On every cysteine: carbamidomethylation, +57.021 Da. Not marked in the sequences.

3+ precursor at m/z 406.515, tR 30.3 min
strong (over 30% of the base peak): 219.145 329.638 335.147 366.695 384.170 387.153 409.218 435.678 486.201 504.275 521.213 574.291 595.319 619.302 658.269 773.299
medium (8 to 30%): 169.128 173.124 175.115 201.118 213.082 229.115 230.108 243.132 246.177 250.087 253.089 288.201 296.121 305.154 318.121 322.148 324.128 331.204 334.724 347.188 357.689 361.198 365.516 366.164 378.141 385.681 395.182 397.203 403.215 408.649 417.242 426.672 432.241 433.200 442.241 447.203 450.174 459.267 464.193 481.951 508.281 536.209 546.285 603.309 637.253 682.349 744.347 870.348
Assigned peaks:
y2 +CR 335.147
y3 +D 450.174
y4 +A 521.213
y5 +H 658.269
y5++ 329.638
y6 +D 773.299
y6++ 387.153
y7 +P 870.348
y7++ 435.678
y8++ +T 486.201
y2-NH3 318.121
y7-H2O++ 426.672
a2 219.145
int(DHA) 324.128
int(PDHAD) 536.209
Peptide: FVTPDHADCR
Assignment confidence: 99%
Molecular formula: C51H76N16O17S
Intensity explained: 40%
Cleavages seen: 7 of 9
Neutral mass: 1216.523 Da
Residues the ladder does not order: F1-V2, C9-R10

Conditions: Protein cleavage by trypsin. MS instrument: impact II.